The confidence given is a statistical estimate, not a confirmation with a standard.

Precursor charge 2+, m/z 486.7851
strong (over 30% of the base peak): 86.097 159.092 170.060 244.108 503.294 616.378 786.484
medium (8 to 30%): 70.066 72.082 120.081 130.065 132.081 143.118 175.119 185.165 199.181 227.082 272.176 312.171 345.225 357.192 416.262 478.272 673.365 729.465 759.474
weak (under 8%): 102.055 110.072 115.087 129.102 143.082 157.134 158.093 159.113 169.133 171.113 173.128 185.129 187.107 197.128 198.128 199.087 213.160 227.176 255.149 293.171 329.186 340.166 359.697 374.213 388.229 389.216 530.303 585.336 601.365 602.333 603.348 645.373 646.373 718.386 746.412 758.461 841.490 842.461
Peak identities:
175.119,y1+ +R
345.225,y3+ +GL
416.262,y4+ +A
503.294,y5+ +S
616.378,y6+ +I
729.465,y7+ +I
786.484,y8+ +G
244.108,b2+ +WG
357.192,b3+ +I
158.093,y1-NH3+
478.272,precursor-NH3++
143.118,internal GI-CO
171.113,internal GI
199.181,internal II-CO
227.176,internal II
86.097,imm L/I
159.092,imm W
Peptide: WGIISAGLR
P(correct): 0.99
Other possibilities: none found
PTMs: none
Mass error: +0.4 ppm
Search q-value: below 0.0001

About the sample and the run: Organism: Frankia alni ACN14a. Experimental condition: strain: ACN14a. enzyme=trypsin. Spectra were acquired on Q Exactive.